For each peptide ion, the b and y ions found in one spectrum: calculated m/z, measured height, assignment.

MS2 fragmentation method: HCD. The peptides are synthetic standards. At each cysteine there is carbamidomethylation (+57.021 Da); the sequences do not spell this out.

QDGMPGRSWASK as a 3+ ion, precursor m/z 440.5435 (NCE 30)
147.113 13 y1
234.145 11 y2
244.093 2 b2
301.114 1 b3
305.182 2 y3
396.212 6 y7(2+)
444.738 100 y8(2+)
510.258 4 y9(2+)
538.769 9 y10(2+)
587.259 4 b11(2+)
596.282 5 y11(2+)
791.416 3 y7
888.469 10 y8

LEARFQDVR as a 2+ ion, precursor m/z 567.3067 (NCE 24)
175.119 2 y1
274.187 100 y2
446.243 22 y7(2+)
860.426 75 b7
959.495 2 b8

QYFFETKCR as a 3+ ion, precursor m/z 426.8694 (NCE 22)
282.650 33 y4(2+)
335.150 7 y2
347.171 19 y5(2+)
420.705 100 y6(2+)
463.245 7 y3
494.239 93 y7(2+)
564.292 12 y4
575.771 14 y8(2+)
693.335 7 y5

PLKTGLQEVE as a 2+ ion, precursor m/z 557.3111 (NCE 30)
148.060 56 y1
211.144 22 b2
247.129 46 y2
249.158 1 b5(2+)
339.239 15 b3
369.729 9 b7(2+)
376.171 3 y3
434.250 100 b8(2+)
440.287 5 b4
483.785 48 b9(2+)
497.308 3 b5
504.230 4 y4
610.392 10 b6
617.314 19 y5
738.451 18 b7
775.383 4 y7
867.493 53 b8
903.478 27 y8
966.562 11 b9
1016.562 11 y9

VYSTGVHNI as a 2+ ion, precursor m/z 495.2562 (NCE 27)
132.102 3 y1
246.145 2 y2
263.139 31 b2
350.171 4 b3
383.204 22 y3
445.722 3 y8(2+)
539.294 9 y5
640.341 16 y6
727.373 100 y7
858.410 3 b8
890.437 29 y8

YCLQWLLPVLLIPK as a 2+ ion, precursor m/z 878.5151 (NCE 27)
147.113 5 y1
244.166 67 y2
324.101 100 b2
357.250 16 y3
437.185 35 b3
470.334 7 y4
565.244 26 b4
583.418 6 y5
751.323 21 b5
779.539 82 y7
864.407 24 b6
892.623 64 y8
977.491 22 b7
1005.707 71 y9
1173.613 6 b9
1191.786 81 y10
1286.697 6 b10
1319.845 33 y11
1399.781 5 b11
1432.929 27 y12
1512.865 4 b12

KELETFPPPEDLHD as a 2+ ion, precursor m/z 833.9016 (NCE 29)
258.145 6 b2
271.104 24 y2
371.229 7 b3
384.188 11 y3
460.211 1 y8(2+)
499.215 4 y4
500.271 7 b4
601.319 6 b5
725.310 12 y6
748.388 29 b6
767.383 4 b13(2+)
822.363 33 y7
845.440 5 b7
919.416 100 y8
942.493 2 b8
1066.484 10 y9
1167.532 5 y10
1283.615 4 b11
1296.574 2 y11
1396.699 5 b12
1409.658 2 y12